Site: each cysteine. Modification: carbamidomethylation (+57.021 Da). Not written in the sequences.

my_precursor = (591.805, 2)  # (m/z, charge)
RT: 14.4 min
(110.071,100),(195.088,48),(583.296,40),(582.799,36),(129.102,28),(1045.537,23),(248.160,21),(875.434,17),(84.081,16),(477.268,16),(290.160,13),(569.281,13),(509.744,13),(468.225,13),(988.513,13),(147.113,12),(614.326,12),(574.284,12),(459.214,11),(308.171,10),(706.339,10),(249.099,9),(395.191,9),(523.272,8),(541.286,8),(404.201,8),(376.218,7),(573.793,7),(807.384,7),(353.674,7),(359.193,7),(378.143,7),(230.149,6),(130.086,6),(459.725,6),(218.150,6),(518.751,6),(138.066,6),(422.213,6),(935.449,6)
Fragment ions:
immonium K-NH3: 84.081
immonium H: 110.071
y1-H2O: 129.102
y1-NH3: 130.086
y1: 147.113
b2: 195.088
y2-H2O: 230.149
y2: 248.160
b3-H2O: 290.160
b3: 308.171
b6²⁺: 353.674
y3-NH3: 359.193
y3: 376.218
b7-H2O²⁺: 395.191
b7²⁺: 404.201
b4: 422.213
b8-H2O²⁺: 459.214
b8²⁺: 468.225
y4: 477.268
b9-H2O²⁺: 509.744
b9²⁺: 518.751
y9²⁺: 523.272
a5: 541.286
b5: 569.281
parent-H2O²⁺: 582.799
parent-NH3²⁺: 583.296
y5: 614.326
b6: 706.339
b7: 807.384
y7: 875.434
b8: 935.449
y8: 988.513
y9: 1045.537
Proposed peptide: HGINFHTQTK
Probability: 99%
Chemical formula: C52H79N17O15 | Explained intensity: 91% | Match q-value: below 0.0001 | Observed mass: 1181.595 Da | Order not fixed by the main ion series: none

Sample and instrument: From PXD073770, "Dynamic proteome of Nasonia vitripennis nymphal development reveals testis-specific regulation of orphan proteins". Sample species: Nasonia vitripennis. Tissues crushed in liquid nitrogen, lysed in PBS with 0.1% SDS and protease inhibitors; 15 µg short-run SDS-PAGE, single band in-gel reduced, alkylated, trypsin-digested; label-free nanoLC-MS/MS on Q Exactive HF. Protein digestion was performed with trypsin. Acquisition instrument: Q Exactive HF.